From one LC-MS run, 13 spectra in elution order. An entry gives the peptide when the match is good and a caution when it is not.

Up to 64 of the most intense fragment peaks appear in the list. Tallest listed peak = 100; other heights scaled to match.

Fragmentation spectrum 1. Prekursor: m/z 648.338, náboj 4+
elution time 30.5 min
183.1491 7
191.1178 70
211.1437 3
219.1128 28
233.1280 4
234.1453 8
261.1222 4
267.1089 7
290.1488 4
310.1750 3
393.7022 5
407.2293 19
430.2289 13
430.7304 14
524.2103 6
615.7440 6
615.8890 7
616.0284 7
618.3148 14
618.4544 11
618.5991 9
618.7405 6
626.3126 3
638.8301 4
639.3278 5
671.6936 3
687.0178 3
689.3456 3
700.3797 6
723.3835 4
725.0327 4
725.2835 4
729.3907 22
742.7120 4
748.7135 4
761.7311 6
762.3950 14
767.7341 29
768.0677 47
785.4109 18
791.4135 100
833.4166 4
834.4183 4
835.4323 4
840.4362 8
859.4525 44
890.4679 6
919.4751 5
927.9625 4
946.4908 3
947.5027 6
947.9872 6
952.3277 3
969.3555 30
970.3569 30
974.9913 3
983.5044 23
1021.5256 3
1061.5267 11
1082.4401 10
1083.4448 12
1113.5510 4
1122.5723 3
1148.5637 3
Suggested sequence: AFADSSYLLRHQRTHSGQKPYK
Certainty: 0.90
Formula: C115H176N36O33 | Backbone bonds with an ion: 7 of 21 | From protein: Zinc finger protein 768 (ZNF768, Q9H5H4) | Precursor neutral mass: 2589.323 Da
Identified fragments: 191.1178 is a2, 219.1128 is b2, 290.1488 is b3, 310.1750 is y2, 407.2293 is y3, 700.3797 is y17(3+), 729.3907 is y18(3+), 767.7341 is y19(3+), 768.0677 is y19(3+) 13C, 791.4135 is y20(3+), 840.4362 is y21(3+)
Probable second peptide in the scan: HEEQSNEDIPIAEQSSK (3+, m/z 647.63): 234.1453 is y2, 267.1089 is b2, 524.2103 is b4, 725.2835 is b6, 762.3950 is y7, 859.4525 is y8, 969.3555 is b8, 1082.4401 is b9

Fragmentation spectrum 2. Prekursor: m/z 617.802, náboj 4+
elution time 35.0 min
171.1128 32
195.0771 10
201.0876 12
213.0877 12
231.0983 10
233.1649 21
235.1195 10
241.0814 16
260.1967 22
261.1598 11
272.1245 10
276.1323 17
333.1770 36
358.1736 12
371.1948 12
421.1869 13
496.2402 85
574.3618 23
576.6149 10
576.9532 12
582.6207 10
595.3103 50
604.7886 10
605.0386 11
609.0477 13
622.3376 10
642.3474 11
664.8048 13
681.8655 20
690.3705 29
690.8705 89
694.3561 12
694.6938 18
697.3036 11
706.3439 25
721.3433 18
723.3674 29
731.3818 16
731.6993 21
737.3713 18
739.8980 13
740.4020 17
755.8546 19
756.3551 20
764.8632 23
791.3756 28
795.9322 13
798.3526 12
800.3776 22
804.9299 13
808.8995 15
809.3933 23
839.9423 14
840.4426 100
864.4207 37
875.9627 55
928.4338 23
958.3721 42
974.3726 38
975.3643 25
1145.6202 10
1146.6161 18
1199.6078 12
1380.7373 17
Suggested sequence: EEESEHHLQRAISAQQVYGEK
Certainty: 0.90
Formula: C104H162N32O38 | Backbone bonds with an ion: 9 of 20 | From protein: Enhancer of polycomb homolog 1 (EPC1, Q9H2F5) | Precursor neutral mass: 2467.179 Da
Identified fragments: 231.0983 is a2, 241.0814 is b2-18, 333.1770 is y3, 496.2402 is y4, 595.3103 is y5, 622.3376 is y16(3+), 664.8048 is b11-18(2+), 694.3561 is y18(3+), 694.6938 is y18(3+) 13C, 706.3439 is y6-17, 721.3433 is b12-18(2+), 723.3674 is y6, 737.3713 is y19(3+), 764.8632 is b13-18(2+), 795.9322 is y14(2+), 800.3776 is b14-18(2+), 809.3933 is b14(2+), 928.4338 is b16-18(2+)

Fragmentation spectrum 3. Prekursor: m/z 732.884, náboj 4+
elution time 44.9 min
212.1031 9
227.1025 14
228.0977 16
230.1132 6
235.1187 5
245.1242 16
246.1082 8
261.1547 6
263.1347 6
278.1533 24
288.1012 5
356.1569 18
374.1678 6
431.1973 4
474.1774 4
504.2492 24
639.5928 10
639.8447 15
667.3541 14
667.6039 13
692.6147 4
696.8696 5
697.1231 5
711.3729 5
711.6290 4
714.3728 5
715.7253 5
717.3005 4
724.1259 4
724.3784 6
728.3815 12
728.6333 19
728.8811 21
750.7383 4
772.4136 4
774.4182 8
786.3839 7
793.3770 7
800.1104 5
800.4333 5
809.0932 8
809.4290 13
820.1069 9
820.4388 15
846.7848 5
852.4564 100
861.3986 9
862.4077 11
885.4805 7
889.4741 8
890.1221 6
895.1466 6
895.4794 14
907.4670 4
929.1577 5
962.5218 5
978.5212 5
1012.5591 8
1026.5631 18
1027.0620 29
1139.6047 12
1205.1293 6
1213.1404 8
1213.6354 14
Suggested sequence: SGTQPHAATRLSLQQPRAELPGQPEMK
Certainty: 0.90
Formula: C124H206N40O40S | Backbone bonds with an ion: 9 of 26 | From protein: Ras-responsive element-binding protein 1 (RREB1, Q92766) | Precursor neutral mass: 2927.507 Da
Identified fragments: 212.1031 is internal TQ-18, 227.1025 is internal PE, 228.0977 is b3-18, 230.1132 is internal TQ, 235.1187 is internal PH, 246.1082 is b3, 278.1533 is y2, 356.1569 is b4-18, 374.1678 is b4, 504.2492 is y4, 696.8696 is y25(4+), 697.1231 is y25(4+) 13C, 728.3815 is parent-18(4+), 728.6333 is parent-17(4+), 728.8811 is parent-17(4+) 13C, 750.7383 is y20(3+), 774.4182 is y21(3+), 786.3839 is y7, 809.0932 is b23(3+), 809.4290 is b23(3+) 13C, 820.1069 is y22(3+), 820.4388 is y22(3+) 13C, 852.4564 is y23(3+), 895.1466 is y24(3+), 895.4794 is y24(3+) 13C, 1213.1404 is b23(2+), 1213.6354 is b23(2+) 13C

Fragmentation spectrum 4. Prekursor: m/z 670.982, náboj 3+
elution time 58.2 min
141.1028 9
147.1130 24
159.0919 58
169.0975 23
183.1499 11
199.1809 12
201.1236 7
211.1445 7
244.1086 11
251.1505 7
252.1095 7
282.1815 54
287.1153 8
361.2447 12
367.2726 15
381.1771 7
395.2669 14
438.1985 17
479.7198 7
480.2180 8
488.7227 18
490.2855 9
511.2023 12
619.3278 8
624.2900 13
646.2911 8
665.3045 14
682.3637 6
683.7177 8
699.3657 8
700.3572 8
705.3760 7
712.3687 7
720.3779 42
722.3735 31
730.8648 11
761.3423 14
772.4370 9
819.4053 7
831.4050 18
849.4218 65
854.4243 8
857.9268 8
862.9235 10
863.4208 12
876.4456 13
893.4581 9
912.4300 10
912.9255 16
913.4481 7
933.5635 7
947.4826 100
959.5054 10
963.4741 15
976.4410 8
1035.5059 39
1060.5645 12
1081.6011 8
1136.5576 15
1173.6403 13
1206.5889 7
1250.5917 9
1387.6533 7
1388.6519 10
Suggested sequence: (carb)-GWSHIHNTWETEETLK
Certainty: 0.99
Formula: C89H127N25O29 | Backbone bonds with an ion: 13 of 15 | From protein: Chromodomain-helicase-DNA-binding protein 1 (CHD1, O14646) | Precursor neutral mass: 2009.924 Da
Identified fragments: 147.1130 is y1, 159.0919 is immonium W, 251.1505 is internal HI, 252.1095 is internal HN, 287.1153 is b2, 361.2447 is y3, 381.1771 is b6(2+), 438.1985 is b7(2+), 479.7198 is b8-18(2+), 480.2180 is b8-17(2+), 488.7227 is b8(2+), 490.2855 is y4, 511.2023 is b4, 619.3278 is y5, 624.2900 is b5, 646.2911 is b10(2+), 665.3045 is parent-17(3+), 720.3779 is y6, 761.3423 is b6, 819.4053 is y13(2+), 831.4050 is y7-18, 849.4218 is y7, 862.9235 is y14(2+), 863.4208 is y14(2+) 13C, 976.4410 is b8, 1035.5059 is y8, 1136.5576 is y9, 1250.5917 is y10, 1387.6533 is y11, 1388.6519 is y11 13C

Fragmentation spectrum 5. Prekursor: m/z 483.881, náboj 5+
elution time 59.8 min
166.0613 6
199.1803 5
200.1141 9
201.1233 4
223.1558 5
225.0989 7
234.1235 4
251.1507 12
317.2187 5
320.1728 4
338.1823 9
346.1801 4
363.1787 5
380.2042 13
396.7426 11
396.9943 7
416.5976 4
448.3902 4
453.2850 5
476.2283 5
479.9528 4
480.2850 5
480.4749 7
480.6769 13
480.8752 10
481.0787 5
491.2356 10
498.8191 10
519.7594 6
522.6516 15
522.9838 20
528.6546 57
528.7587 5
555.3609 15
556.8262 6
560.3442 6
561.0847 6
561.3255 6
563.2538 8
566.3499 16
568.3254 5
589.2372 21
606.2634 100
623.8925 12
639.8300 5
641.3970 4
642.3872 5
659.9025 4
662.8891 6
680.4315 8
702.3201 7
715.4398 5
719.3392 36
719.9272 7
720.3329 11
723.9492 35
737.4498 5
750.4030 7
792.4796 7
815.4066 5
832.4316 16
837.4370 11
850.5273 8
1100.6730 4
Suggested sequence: (carb)-RYQDIIHSIHLARKPNLGLK
Certainty: 0.99
Formula: C108H179N35O28 | Backbone bonds with an ion: 13 of 19 | From protein: Tyrosine-protein kinase BAZ1B (BAZ1B, Q9UIG0) | Precursor neutral mass: 2414.369 Da
Identified fragments: 200.1141 is b1, 201.1233 is internal SI, 223.1558 is internal IH-28, 225.0989 is internal HS, 251.1507 is internal IH, 317.2187 is y3, 320.1728 is internal IHS-18, 338.1823 is internal IHS, 363.1787 is b2, 453.2850 is internal KPNL, 480.4749 is parent-17(5+), 480.6769 is parent-17(5+) 13C, 480.8752 is parent-17(5+) 13C2, 481.0787 is parent-17(5+) 13C3, 491.2356 is b3, 498.8191 is y9(2+), 519.7594 is b8-18(2+), 528.6546 is y14(3+), 555.3609 is y10(2+), 566.3499 is y15(3+), 589.2372 is b4-17, 606.2634 is b4, 623.8925 is y11(2+), 641.3970 is y6, 642.3872 is y17(3+), 680.4315 is y12(2+), 702.3201 is b5-17, 715.4398 is y13-17(2+), 723.9492 is y13(2+), 792.4796 is y14(2+), 815.4066 is b6-17, 832.4316 is b6

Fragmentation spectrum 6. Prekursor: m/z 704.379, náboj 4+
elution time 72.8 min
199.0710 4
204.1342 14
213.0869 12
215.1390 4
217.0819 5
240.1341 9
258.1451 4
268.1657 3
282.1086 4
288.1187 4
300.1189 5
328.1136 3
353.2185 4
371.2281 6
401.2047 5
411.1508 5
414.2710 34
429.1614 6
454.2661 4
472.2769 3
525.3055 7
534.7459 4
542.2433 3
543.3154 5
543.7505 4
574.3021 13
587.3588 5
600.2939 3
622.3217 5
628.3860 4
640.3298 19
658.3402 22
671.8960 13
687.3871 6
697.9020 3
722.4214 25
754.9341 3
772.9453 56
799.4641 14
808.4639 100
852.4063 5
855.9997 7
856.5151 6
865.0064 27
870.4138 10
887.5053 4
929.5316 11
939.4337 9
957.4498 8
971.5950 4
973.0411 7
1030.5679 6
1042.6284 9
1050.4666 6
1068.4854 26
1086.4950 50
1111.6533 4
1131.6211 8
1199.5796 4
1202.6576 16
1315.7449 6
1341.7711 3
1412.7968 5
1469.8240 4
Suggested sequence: EKLTADPDSEIATTSLRVSLLC(cam)PLGK
Certainty: 0.99
Formula: C121H208N32O42S | Backbone bonds with an ion: 18 of 25 | From protein: E3 SUMO-protein ligase PIAS1 (PIAS1, O75925) | Precursor neutral mass: 2813.487 Da
Identified fragments: 199.0710 is internal SE-18, 204.1342 is y2, 213.0869 is internal DP, 215.1390 is internal LT, 217.0819 is internal SE, 240.1341 is b2-18, 258.1451 is b2, 268.1657 is internal PLG, 282.1086 is internal PDS-18, 288.1187 is internal TAD, 300.1189 is internal PDS, 328.1136 is internal DPD, 353.2185 is b3-18, 371.2281 is b3, 401.2047 is internal LTAD, 414.2710 is y4, 429.1614 is internal PDSE, 454.2661 is b4-18, 472.2769 is b4, 525.3055 is b5-18, 534.7459 is b10-18(2+), 542.2433 is internal PDSEI, 543.3154 is b5, 543.7505 is b10(2+), 574.3021 is y5, 600.2939 is b11(2+), 628.3860 is y11(2+), 640.3298 is b6-18, 658.3402 is b6, 671.8960 is y12(2+), 687.3871 is y6, 722.4214 is y13(2+), 772.9453 is y14(2+), 799.4641 is y15-18(2+), 808.4639 is y15(2+), 852.4063 is b8-18, 855.9997 is y16-18(2+), 865.0064 is y16(2+), 870.4138 is b8, 887.5053 is y8, 929.5316 is y17(2+), 939.4337 is b9-18, 957.4498 is b9, 973.0411 is y18(2+), 1068.4854 is b10-18, 1086.4950 is b10, 1199.5796 is b11

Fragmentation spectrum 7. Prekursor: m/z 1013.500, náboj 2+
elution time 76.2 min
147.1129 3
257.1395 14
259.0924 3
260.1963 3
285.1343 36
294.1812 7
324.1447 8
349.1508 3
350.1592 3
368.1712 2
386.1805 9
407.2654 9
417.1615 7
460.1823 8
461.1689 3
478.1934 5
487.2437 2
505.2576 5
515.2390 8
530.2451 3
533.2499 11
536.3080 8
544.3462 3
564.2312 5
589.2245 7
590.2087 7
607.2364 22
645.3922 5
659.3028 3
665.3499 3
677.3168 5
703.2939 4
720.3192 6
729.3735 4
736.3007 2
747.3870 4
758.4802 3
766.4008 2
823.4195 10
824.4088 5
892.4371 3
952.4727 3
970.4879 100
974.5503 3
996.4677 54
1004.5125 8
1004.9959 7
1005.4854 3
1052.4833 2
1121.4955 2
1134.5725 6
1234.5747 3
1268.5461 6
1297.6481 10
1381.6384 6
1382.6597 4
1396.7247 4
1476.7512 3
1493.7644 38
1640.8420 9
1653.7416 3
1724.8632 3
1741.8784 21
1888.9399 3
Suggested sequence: HFTFPVYC(cam)SEITGNLLK
Certainty: 0.90
Formula: C94H140N22O26S | Backbone bonds with an ion: 14 of 16 | From protein: DNA cross-link repair 1A protein (DCLRE1A, Q6PJP8) | Precursor neutral mass: 2024.985 Da
Identified fragments: 147.1129 is y1, 257.1395 is a2, 260.1963 is y2, 285.1343 is b2, 368.1712 is b3-18, 386.1805 is b3, 505.2576 is a4, 515.2390 is b4-18, 533.2499 is b4, 544.3462 is y5, 645.3922 is y6, 729.3735 is b6, 736.3007 is internal PVYC(cam)SE, 747.3870 is y13(2+), 758.4802 is y7, 892.4371 is b7, 974.5503 is y9, 1004.5125 is parent-18(2+), 1004.9959 is parent-17(2+), 1052.4833 is b8, 1121.4955 is b9-18, 1134.5725 is y10, 1268.5461 is b10, 1297.6481 is y11, 1381.6384 is b11, 1396.7247 is y12, 1476.7512 is y13-17, 1493.7644 is y13, 1640.8420 is y14, 1653.7416 is b14, 1724.8632 is y15-17, 1741.8784 is y15, 1888.9399 is y16

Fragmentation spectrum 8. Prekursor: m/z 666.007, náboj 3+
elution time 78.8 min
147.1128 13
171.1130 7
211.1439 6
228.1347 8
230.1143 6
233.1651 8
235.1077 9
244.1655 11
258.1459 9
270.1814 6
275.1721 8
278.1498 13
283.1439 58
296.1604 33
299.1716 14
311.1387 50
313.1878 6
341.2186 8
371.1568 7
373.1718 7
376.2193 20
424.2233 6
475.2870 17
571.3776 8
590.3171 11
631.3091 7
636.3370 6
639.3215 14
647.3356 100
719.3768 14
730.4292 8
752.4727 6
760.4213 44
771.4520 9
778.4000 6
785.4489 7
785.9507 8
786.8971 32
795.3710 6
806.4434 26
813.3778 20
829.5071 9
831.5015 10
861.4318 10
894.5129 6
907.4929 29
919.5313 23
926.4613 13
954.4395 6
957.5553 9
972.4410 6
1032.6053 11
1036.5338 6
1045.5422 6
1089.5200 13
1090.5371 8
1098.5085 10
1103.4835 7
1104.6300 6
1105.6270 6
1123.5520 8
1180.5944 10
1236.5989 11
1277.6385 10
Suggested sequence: FYLPPTPGSEFIGDVTQK
Certainty: 0.99
Formula: C94H138N20O28 | Backbone bonds with an ion: 14 of 17 | From protein: YEATS domain-containing protein 2 (YEATS2, Q9ULM3) | Precursor neutral mass: 1994.999 Da
Identified fragments: 147.1128 is y1, 171.1130 is internal IG, 211.1439 is internal LP, 230.1143 is internal TQ, 258.1459 is y2-17, 275.1721 is y2, 278.1498 is internal PPT-18, 283.1439 is a2, 296.1604 is internal PPT, 311.1387 is b2, 371.1568 is internal PGSE, 373.1718 is internal GDVT, 376.2193 is y3, 424.2233 is b3, 475.2870 is y4, 590.3171 is y5, 631.3091 is internal PGSEFI, 639.3215 is y12(2+), 647.3356 is y6, 719.3768 is b6, 760.4213 is y7, 786.8971 is y15(2+), 907.4929 is y8, 1036.5338 is y9, 1089.5200 is b10, 1123.5520 is y10, 1180.5944 is y11, 1236.5989 is b11, 1277.6385 is y12

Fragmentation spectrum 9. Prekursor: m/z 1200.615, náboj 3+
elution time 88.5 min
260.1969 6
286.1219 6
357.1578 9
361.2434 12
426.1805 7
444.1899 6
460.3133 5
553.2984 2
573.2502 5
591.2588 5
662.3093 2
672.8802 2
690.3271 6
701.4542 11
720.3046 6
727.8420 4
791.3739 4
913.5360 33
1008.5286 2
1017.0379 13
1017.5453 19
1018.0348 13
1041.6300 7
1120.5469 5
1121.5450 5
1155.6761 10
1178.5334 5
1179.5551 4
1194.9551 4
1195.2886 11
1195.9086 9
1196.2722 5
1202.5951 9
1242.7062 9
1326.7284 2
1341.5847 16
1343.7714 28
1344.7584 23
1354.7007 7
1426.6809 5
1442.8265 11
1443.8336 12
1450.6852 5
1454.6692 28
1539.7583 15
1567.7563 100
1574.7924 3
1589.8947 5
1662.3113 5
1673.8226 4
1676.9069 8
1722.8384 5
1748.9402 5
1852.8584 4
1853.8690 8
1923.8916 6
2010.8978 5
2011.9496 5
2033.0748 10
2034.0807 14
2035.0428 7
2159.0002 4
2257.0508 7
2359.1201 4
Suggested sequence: (pyro)-QYLSNMGTRGSYLLPGMASFVTSNKPDLQVTIK
Certainty: 0.99
Formula: C160H255N41O49S2 | Backbone bonds with an ion: 18 of 32 | From protein: Interferon regulatory factor 2 (IRF2, P14316) | Precursor neutral mass: 3598.823 Da
Identified fragments: 260.1969 is y2, 286.1219 is internal PGM, 357.1578 is internal PGMA, 361.2434 is y3, 444.1899 is internal PGMAS, 460.3133 is y4, 553.2984 is internal PDLQV, 591.2588 is internal PGMASF, 701.4542 is y6, 720.3046 is b6, 727.8420 is b13(2+), 913.5360 is y8, 1008.5286 is y19-17(2+), 1017.0379 is y19(2+), 1017.5453 is y19(2+) 13C, 1041.6300 is y9, 1120.5469 is b21-17(2+), 1155.6761 is y10, 1178.5334 is b11, 1179.5551 is b22(2+), 1194.9551 is parent-17(3+), 1195.2886 is parent-17(3+) 13C, 1242.7062 is y11, 1326.7284 is y12-17, 1341.5847 is b12, 1343.7714 is y12, 1426.6809 is a13, 1442.8265 is y13, 1443.8336 is y13 13C, 1454.6692 is b13, 1539.7583 is a14, 1567.7563 is b14, 1589.8947 is y14, 1662.3113 is b31-17(2+), 1676.9069 is y15, 1852.8584 is b17, 1853.8690 is b17 13C, 1923.8916 is b18, 2033.0748 is y19, 2034.0807 is y19 13C, 2257.0508 is b21

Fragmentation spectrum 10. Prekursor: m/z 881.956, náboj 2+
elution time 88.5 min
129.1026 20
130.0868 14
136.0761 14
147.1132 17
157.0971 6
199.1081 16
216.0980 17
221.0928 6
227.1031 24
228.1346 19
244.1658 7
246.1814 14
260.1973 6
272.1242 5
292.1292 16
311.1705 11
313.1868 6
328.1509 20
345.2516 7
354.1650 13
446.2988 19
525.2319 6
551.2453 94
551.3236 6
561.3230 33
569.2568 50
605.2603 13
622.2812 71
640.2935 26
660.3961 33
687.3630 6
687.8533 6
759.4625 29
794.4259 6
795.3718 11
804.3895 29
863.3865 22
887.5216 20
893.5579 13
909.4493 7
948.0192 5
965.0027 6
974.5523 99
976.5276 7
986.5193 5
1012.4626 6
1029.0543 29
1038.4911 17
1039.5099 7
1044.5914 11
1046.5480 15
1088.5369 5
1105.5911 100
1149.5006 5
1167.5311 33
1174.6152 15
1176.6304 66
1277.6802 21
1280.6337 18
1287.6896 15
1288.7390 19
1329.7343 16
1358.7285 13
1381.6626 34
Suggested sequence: QELNTAMSQVVDTVVK with an M+1 precursor
Certainty: 0.55
Not ruled out: Q(deam)ELNTAMSQVVDTVVK, 0.35
From protein: Prospero homeobox protein 1 (PROX1, Q92786) | Precursor neutral mass: 1761.897 Da (M+1 peak)
Identified fragments under the best match: 129.1026 is y1-18, 130.0868 is y1-17, 147.1132 is y1, 216.0980 is internal NT, 228.1346 is internal LN, 246.1814 is y2, 345.2516 is y3, 354.1650 is b3-17, 446.2988 is y4, 561.3230 is y5, 569.2568 is b5-17, 640.2935 is b6-17, 660.3961 is y6, 687.3630 is y13-18(2+), 687.8533 is y13-17(2+), 759.4625 is y7, 887.5216 is y8, 974.5523 is y9, 1105.5911 is y10, 1176.6304 is y11, 1277.6802 is y12

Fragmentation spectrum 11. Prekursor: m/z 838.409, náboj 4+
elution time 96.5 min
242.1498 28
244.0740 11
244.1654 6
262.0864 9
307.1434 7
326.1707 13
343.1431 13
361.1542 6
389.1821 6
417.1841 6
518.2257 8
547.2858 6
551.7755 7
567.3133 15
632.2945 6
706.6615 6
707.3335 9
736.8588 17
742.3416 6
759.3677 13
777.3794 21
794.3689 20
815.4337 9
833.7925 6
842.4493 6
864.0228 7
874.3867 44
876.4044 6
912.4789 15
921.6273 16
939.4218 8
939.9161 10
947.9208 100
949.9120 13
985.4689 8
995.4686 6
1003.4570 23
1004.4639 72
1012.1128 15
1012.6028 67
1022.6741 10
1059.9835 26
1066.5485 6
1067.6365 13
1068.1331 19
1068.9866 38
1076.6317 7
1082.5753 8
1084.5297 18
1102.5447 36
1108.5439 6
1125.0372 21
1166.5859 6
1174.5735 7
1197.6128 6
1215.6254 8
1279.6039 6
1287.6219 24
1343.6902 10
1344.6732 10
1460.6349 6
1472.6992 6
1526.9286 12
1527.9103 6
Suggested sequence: LQTGFTEPEVLQIFC(cam)DTC(cam)EAVARLHQC(cam)K
Certainty: 0.99
Formula: C144H228N40O46S3 | Backbone bonds with an ion: 14 of 27 | From protein: BMP-2-inducible protein kinase (BMP2K, Q9NSY1) | Precursor neutral mass: 3349.607 Da
Identified fragments: 242.1498 is b2, 244.0740 is internal TC(cam)-18, 262.0864 is internal TC(cam), 307.1434 is y2, 326.1707 is b3-17, 547.2858 is b5, 567.3133 is internal PEVLQ, 632.2945 is y15(3+), 736.8588 is y12(2+), 759.3677 is b7-18, 777.3794 is b7, 794.3689 is y13(2+), 874.3867 is y14(2+), 912.4789 is y7, 939.4218 is y15-17(2+), 939.9161 is y15-17(2+) 13C, 947.9208 is y15(2+), 985.4689 is b9-18, 995.4686 is y16-18(2+), 1003.4570 is b9, 1004.4639 is y16(2+), 1059.9835 is y17-17(2+), 1082.5753 is y9, 1084.5297 is b10-18, 1102.5447 is b10, 1125.0372 is y18(2+), 1174.5735 is y19(2+), 1197.6128 is b11-18, 1215.6254 is b11, 1287.6219 is y21(2+), 1343.6902 is b12, 1472.6992 is y12

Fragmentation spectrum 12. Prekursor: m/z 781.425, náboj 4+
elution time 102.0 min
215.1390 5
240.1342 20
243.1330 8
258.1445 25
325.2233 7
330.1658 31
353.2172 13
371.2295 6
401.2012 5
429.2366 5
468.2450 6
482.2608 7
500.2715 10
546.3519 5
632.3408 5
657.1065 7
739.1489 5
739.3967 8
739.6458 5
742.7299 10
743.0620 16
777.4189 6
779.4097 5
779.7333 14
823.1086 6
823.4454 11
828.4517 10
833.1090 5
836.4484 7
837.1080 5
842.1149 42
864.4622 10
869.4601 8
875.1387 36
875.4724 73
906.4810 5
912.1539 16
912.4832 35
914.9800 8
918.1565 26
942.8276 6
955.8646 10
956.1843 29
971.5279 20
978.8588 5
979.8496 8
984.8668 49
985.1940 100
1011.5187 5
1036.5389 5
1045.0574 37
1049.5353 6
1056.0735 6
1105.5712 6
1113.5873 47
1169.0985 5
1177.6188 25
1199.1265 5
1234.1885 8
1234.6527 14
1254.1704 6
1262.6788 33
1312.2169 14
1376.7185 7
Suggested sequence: AVSLEVGLQHFLSFLSSMRRPILAC(cam)YK
Certainty: 0.90
Formula: C142H228N38O37S2 | Backbone bonds with an ion: 12 of 26 | From protein: Protein PML (PML, P29590) | Precursor neutral mass: 3121.671 Da
Identified fragments: 215.1390 is internal LE-28, 240.1342 is b3-18, 243.1330 is internal LE, 258.1445 is b3, 330.1658 is internal SLE, 353.2172 is b4-18, 371.2295 is b4, 429.2366 is internal VSLE, 482.2608 is b5-18, 500.2715 is b5, 742.7299 is y18(3+), 743.0620 is y18(3+) 13C, 823.1086 is y20(3+), 823.4454 is y20(3+) 13C, 842.1149 is y21(3+), 864.4622 is y7, 875.1387 is y22(3+), 875.4724 is y22(3+) 13C, 906.4810 is y15-17(2+), 914.9800 is y15(2+), 918.1565 is y23(3+), 971.5279 is y16(2+), 984.8668 is y25(3+), 985.1940 is y25(3+) 13C, 1036.5389 is y17-17(2+), 1045.0574 is y17(2+), 1113.5873 is y18(2+), 1169.0985 is y19-17(2+), 1177.6188 is y19(2+), 1254.1704 is y21-17(2+), 1262.6788 is y21(2+), 1312.2169 is y22(2+), 1376.7185 is y23(2+)

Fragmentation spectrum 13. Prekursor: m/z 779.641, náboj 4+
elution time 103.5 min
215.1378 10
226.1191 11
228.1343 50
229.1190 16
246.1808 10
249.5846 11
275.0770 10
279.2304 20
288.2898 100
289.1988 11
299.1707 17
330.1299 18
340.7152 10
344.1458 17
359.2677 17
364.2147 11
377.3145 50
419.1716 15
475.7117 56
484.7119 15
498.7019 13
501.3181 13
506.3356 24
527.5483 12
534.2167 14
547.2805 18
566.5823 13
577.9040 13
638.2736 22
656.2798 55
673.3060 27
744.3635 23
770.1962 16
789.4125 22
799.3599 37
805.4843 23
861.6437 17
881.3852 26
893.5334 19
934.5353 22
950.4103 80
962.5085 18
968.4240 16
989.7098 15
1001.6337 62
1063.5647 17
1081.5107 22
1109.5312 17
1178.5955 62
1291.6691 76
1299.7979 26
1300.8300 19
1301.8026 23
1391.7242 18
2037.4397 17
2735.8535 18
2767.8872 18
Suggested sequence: (carb)-VMAHSSPQSILDDVAMVLDEEAEVFIVK
Certainty: 0.90
Formula: C136H219N33O46S2 | Backbone bonds with an ion: 12 of 27 | From protein: RNA-binding protein 25 (RBM25, P49756) | Precursor neutral mass: 3114.535 Da
Identified fragments: 246.1808 is y2, 330.1299 is internal DDV, 344.1458 is internal LDD, 359.2677 is y3, 475.7117 is b9-18(2+), 484.7119 is b9(2+), 506.3356 is y4, 638.2736 is b6-18, 656.2798 is b6, 805.4843 is y7, 881.3852 is b8, 934.5353 is y8, 950.4103 is b9-18, 968.4240 is b9, 1063.5647 is y9, 1081.5107 is b10, 1178.5955 is y10, 1291.6691 is y11

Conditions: Taxon: Homo sapiens. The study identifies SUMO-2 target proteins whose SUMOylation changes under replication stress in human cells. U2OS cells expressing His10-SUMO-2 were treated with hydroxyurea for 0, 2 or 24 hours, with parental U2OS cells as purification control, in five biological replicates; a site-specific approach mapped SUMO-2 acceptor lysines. Digestion: trypsin. The fragments were produced by HCD.